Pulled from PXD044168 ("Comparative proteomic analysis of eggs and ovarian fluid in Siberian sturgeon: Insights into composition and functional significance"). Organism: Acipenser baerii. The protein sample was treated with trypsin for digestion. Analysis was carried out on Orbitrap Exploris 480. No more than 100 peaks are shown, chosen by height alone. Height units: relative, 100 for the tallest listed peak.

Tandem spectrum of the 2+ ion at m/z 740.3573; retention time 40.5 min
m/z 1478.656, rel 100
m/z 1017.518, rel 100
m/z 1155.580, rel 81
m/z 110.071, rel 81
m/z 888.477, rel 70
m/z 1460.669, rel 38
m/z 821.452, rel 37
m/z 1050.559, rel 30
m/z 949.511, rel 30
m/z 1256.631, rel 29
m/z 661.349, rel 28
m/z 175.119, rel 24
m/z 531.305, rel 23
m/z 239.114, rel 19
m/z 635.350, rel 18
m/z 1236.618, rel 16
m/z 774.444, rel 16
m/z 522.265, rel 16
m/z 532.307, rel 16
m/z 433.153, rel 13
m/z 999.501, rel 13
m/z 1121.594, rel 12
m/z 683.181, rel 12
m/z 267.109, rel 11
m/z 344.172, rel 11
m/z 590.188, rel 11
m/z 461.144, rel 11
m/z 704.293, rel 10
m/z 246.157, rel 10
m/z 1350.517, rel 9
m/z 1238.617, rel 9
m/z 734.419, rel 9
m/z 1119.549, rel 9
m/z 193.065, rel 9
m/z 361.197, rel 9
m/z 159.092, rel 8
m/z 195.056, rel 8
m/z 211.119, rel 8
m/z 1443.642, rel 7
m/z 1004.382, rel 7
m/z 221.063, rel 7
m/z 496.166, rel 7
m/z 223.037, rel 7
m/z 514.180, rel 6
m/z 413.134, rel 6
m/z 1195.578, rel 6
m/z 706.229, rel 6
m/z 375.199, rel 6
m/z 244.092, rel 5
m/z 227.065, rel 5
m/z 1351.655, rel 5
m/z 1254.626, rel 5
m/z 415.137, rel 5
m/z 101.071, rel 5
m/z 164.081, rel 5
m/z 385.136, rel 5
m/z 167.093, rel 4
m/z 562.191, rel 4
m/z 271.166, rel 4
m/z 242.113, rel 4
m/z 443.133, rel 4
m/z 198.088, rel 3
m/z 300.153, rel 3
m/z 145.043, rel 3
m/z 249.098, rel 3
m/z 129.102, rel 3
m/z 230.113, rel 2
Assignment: QDDATQSVIFEAR
How sure: almost certain, 99%
Backbone bonds with an ion: 12 of 12
Annotation:
  175.119 y1
  246.157 y2
  375.199 y3
  522.265 y4
  635.350 y5
  734.419 y6
  821.452 y7
  949.511 y8
  1050.559 y9
  1121.594 y10
  1236.618 y11
  1351.655 y12
  244.092 b2
  227.065 b2-NH3
  413.134 b4-NH3
  514.180 b5-NH3
  101.071 a1